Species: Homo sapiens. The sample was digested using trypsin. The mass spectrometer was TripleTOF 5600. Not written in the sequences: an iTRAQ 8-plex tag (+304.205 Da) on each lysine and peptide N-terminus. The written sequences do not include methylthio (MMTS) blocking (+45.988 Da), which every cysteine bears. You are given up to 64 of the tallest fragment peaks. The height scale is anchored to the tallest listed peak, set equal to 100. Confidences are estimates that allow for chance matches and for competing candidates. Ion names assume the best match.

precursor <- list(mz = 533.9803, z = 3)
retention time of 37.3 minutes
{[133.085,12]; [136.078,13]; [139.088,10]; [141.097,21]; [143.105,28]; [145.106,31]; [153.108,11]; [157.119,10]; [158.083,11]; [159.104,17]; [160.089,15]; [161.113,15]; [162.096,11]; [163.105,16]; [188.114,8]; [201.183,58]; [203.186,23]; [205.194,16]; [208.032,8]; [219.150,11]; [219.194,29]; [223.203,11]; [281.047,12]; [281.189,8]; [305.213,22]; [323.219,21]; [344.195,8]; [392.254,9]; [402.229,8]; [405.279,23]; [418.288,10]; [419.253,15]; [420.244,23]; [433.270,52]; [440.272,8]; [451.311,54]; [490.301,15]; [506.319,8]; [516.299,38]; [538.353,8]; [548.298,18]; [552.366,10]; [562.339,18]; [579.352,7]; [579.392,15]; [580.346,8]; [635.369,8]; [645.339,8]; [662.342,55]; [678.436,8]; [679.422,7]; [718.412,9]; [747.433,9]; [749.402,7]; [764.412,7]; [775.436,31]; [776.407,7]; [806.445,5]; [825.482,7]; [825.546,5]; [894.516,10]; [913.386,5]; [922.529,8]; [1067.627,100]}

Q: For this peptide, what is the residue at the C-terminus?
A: Lysine, i.e. K.

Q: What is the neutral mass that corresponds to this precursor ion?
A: Using (m/z − 1.00728) × 3, the mass is 1598.919 Da.

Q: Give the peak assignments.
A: 305.213 intact tag | 420.244 b1 | 451.311 y1 | 548.298 b2 | 662.342 b3 | 678.436 y3 | 747.433 a4 | 775.436 b4

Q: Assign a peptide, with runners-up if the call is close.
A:
  DQNIFVQK - almost certain, 98%

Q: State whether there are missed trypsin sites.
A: Zero missed sites.

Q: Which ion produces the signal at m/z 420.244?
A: The identity of the m/z 420.244 peak is b1: the first residue (D), charge 1+.

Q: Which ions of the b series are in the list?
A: b1, b2, b3 and b4.